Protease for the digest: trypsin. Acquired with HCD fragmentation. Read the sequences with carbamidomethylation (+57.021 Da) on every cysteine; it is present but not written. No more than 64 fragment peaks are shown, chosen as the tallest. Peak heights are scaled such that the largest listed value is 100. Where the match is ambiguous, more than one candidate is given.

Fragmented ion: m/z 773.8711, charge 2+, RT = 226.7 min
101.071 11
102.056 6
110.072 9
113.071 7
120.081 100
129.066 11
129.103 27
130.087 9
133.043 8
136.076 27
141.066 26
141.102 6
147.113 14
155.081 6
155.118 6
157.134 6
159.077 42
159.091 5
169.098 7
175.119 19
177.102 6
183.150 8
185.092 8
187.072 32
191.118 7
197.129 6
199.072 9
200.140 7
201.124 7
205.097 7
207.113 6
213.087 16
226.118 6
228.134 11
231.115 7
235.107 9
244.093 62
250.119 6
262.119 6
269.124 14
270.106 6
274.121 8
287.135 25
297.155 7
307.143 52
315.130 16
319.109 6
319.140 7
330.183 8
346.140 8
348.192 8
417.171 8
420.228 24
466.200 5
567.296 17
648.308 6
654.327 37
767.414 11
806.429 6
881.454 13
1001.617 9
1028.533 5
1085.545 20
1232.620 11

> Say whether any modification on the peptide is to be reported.
Yes, this peptide has deamidation on N1.

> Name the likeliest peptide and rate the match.
#1 N(+0.98)AGAFGFNISFLCK [0.99]

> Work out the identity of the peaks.
120.081: F immonium, 244.093: b3, 307.143: y2, 159.077: a2, 654.327: y5, 187.072: b2, 129.103: y1-18, 287.135: a4, 420.228: y3, 1085.545: y9, 567.296: y4, 315.130: b4, 147.113: y1, 881.454: y7, 1232.620: y10, 129.066: int. AG, 767.414: y6, 228.134: int. NI, 101.071: int. AG-28, 235.107: int. SF, 130.087: y1-17, 348.192: int. ISF, 133.043: C(cam) immonium, 274.121: int. LC, 330.183: int. ISF-18, 201.124: int. IS, 319.140: int. GFN, 205.097: int. FG, 200.140: int. NI-28, 262.119: int. FN, 177.102: int. FG-28, 207.113: int. SF-28, 1028.533: y8

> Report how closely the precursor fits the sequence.
The error is -0.6 ppm relative to the theoretical m/z of 773.8716.

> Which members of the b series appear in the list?
b2, b3 and b4.

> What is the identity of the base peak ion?
m/z 120.081 is identified as F immonium, representing the immonium ion of phenylalanine.

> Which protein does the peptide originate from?
Protein diaphanous homolog 1 (DIAPH1, O60610), residues 993 to 1006.